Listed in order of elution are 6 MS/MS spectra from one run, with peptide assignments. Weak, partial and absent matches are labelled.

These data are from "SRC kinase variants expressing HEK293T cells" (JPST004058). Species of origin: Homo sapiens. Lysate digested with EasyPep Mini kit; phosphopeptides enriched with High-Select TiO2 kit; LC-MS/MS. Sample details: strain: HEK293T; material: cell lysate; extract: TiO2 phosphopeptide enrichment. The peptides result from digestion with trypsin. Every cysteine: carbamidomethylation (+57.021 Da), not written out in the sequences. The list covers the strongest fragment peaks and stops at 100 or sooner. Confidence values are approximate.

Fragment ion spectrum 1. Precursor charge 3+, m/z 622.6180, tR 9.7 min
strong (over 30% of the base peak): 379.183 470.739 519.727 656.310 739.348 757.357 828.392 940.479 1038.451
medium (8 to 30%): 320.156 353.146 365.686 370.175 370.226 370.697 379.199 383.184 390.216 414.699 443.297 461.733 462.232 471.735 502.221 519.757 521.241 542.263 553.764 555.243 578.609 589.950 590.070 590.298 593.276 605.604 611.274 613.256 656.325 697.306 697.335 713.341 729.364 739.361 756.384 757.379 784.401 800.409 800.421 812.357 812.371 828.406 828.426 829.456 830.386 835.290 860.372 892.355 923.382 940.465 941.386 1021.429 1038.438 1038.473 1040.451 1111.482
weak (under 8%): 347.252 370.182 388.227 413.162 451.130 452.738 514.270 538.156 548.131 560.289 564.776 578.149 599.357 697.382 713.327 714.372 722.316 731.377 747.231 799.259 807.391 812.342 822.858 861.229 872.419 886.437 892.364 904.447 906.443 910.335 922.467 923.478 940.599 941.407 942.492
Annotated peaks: {"443.30": "y4", "697.34": "y6", "812.36": "y7", "941.41": "y8", "1038.45": "y9", "519.73": "y9^2", "555.24": "y10^2", "370.23": "b3", "542.26": "b5", "656.31": "b6", "757.36": "b7", "379.18": "b7^2", "828.39": "b8", "414.70": "b8^2", "860.37": "b16^2", "599.36": "y6-98", "714.37": "y7-98", "923.38": "y8-18", "940.48": "y9-98", "1021.43": "y9-17", "470.74": "y9-98^2", "739.35": "b7-18", "370.18": "b7-18^2", "514.27": "a5", "729.36": "a7", "589.95": "precursor-98^3"}
Putative peptide: RVNN(+0.98)GNTAPEDS(+79.97)SPAKK, probability 55%; else RVN(+0.98)NGNTAPEDS(+79.97)SPAKK, probability 10%; else anything else, probability 35%

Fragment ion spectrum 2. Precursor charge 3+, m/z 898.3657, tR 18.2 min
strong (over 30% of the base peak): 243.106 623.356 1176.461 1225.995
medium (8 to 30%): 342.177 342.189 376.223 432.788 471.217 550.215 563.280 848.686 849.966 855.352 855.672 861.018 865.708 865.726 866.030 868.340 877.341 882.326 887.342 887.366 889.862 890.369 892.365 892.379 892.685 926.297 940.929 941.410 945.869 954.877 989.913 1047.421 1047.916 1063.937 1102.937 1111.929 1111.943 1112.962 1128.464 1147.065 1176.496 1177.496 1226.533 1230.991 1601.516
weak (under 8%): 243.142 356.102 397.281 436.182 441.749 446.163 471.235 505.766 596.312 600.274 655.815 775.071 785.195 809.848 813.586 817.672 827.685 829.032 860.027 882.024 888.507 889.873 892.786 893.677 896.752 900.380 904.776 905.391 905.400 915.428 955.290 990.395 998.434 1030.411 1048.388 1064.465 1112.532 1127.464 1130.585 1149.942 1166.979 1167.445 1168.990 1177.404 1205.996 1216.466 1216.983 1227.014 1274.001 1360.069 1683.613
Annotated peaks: {"623.36": "y5", "376.22": "y6^2", "655.82": "y11^2", "889.86": "y15^2", "989.91": "y17^2", "1047.42": "y18^2", "1111.93": "y19^2", "1176.46": "y20^2", "1226.00": "y21^2", "817.67": "y21^3", "243.11": "b2", "342.18": "b3", "471.22": "b4", "600.27": "b5", "1030.41": "b9", "1274.00": "b22^2", "905.39": "y16-98^2", "945.87": "y16-17^2", "940.93": "y17-98^2", "998.43": "y18-98^2", "1102.94": "y19-18^2", "1127.46": "y20-98^2", "1167.45": "y20-18^2", "1216.98": "y21-18^2", "865.71": "precursor-98^3", "892.37": "precursor-18^3", "892.69": "precursor-17^3", "890.37": "y15^2 13C", "1047.92": "y18^2 13C"}
Putative peptide: NQVEEDAEDS(+79.97)GEADDEEKPEIHK, probability 99%
PTMs: phosphorylation on S10
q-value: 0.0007
Order not shown by the fragments: N1-Q2, A7-E8, S10-E12, A13-E17, P19-H22

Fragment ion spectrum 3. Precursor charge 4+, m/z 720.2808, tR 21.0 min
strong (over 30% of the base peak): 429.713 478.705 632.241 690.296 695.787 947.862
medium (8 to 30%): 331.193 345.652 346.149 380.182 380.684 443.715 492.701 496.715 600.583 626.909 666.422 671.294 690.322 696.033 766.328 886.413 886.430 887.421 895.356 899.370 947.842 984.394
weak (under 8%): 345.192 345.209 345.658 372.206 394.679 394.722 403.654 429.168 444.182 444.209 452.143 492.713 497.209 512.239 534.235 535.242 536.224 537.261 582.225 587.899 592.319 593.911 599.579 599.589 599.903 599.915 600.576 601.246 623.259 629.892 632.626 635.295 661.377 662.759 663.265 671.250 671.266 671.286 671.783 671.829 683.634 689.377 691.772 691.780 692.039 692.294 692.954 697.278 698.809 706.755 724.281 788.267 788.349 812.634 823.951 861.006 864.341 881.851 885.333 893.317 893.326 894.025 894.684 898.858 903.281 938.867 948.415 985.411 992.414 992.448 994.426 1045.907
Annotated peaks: {"534.24": "y4", "635.30": "y5", "766.33": "y6", "895.36": "y7", "992.41": "y8", "496.72": "y8^2", "947.86": "y15^2", "632.24": "y15^3", "1045.91": "y17^2", "893.33": "y21^3", "788.27": "b6", "885.33": "b7", "984.39": "b8", "492.70": "b8^2", "898.86": "y15-98^2", "938.87": "y15-18^2", "948.42": "y16-98^2", "690.30": "b6-98", "345.65": "b6-98^2", "886.41": "b8-98", "443.72": "b8-98^2", "695.79": "precursor-98^4", "696.03": "precursor-98^4 13C"}
Putative peptide: VTRS(+79.97)PS(+79.97)PVPQEEHS(+79.97)DPEMTEEEK, probability 75%; else VT(+79.97)RSPS(+79.97)PVPQEEHS(+79.97)DPEMTEEEK, probability 5%; else VT(+79.97)RS(+79.97)PSPVPQEEHS(+79.97)DPEMTEEEK, probability 5%

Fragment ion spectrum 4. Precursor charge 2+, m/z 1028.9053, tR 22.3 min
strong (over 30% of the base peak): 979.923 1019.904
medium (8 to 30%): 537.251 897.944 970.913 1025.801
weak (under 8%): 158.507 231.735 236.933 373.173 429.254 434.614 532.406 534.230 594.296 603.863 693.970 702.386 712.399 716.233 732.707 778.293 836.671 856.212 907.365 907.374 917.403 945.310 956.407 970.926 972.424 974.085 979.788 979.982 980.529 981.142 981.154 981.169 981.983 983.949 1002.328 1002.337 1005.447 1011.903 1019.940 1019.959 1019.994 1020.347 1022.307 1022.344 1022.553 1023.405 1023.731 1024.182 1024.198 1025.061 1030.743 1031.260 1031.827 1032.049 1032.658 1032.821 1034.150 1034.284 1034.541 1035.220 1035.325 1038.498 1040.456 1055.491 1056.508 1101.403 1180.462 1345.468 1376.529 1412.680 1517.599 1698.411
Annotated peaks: no ion series assigned
Putative peptide: unidentified

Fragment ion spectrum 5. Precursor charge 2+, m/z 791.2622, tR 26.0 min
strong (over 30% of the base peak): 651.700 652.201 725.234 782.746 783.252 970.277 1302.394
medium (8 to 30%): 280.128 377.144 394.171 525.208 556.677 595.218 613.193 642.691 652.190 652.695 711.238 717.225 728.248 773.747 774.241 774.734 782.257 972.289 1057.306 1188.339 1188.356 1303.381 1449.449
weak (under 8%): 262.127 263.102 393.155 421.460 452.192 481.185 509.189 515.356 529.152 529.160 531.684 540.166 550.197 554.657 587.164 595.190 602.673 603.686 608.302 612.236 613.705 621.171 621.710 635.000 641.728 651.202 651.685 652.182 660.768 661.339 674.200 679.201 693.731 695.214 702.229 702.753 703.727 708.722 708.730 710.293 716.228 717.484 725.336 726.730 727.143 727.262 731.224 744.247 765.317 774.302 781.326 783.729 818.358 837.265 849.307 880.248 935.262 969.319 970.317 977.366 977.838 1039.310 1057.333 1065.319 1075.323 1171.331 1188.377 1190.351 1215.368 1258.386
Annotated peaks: {"280.13": "y2", "394.17": "y3", "525.21": "y4", "612.24": "y5", "969.32": "y8", "613.19": "b6", "970.28": "b9", "1057.31": "b10", "529.16": "b10^2", "1188.36": "b11", "1302.39": "b12", "651.70": "b12^2", "1449.45": "b13", "725.23": "b13^2", "263.10": "y2-17", "377.14": "y3-17", "595.22": "y5-17", "837.27": "y6-18", "595.19": "b6-18", "1039.31": "b10-18", "642.69": "b12-18^2", "716.23": "b13-18^2", "782.26": "precursor-18^2", "782.75": "precursor-17^2", "652.20": "b12^2 13C", "783.25": "precursor-17^2 13C", "970.32": "y8 13C"}
Putative peptide: GGHMDDGGY(+79.97)SMNFN, probability 80%; else anything else, probability 20%

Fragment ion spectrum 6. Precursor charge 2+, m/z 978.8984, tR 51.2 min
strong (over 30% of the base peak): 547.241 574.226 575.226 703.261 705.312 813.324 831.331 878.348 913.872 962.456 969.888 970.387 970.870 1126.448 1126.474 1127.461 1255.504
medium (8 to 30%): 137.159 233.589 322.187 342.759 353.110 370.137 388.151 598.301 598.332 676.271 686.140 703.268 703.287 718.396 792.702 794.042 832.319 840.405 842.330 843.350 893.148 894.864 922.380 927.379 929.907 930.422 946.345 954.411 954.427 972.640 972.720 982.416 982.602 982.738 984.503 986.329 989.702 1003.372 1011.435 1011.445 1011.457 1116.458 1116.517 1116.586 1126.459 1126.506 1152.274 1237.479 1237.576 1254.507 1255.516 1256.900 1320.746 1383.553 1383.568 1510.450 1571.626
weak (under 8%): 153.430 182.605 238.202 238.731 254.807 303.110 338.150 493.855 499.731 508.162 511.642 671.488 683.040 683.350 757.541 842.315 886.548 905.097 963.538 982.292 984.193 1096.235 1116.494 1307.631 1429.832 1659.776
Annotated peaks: {"322.19": "y2", "598.30": "y4", "954.41": "y6", "1011.44": "y7", "1126.46": "y8", "1254.51": "y9", "1383.57": "y10", "878.35": "y13^2", "388.15": "b4", "574.23": "b5", "703.27": "b6", "831.33": "b7", "946.35": "b8", "1003.37": "b9", "1116.46": "b10", "1237.48": "y9-17", "370.14": "b4-18", "813.32": "b7-18", "929.91": "precursor-98^2", "969.89": "precursor-18^2", "970.39": "precursor-17^2"}
Putative peptide: NSEGWEQN(+0.98)GLY(+79.97)EFFR, probability 55%; else anything else, probability 45%